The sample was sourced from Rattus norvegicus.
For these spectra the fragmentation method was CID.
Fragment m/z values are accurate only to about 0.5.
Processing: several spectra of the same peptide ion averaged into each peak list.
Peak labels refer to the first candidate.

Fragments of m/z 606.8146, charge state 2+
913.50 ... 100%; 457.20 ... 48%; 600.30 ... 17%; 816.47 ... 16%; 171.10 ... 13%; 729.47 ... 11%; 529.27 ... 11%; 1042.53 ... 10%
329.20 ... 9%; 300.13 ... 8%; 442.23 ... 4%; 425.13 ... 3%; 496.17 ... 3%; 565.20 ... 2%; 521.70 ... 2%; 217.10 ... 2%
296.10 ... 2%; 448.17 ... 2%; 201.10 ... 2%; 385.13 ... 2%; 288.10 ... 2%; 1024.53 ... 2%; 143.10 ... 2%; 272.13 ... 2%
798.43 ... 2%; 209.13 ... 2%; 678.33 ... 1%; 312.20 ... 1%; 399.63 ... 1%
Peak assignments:
329.20,y3 +GPR
442.23,y4 +L
529.27,y5 +S
600.30,y6 +A
729.47,y7 +E
816.47,y8 +S
913.50,y9 +P
457.20,y9(2+)
1042.53,y10 +E
521.70,y10(2+)
171.10,b2 +VA
300.13,b3 +E
312.20,y3-17
425.13,y4-17
798.43,y8-18
448.17,y9-18(2+)
1024.53,y10-18
143.10,a2
Candidates: {"VAEPSEASLGPR": "99%"}
Calculated monoisotopic mass: 1211.6146 Da; Intensity explained: 93%; Backbone bonds with an ion: 8 of 11; Protein's organism: Rattus norvegicus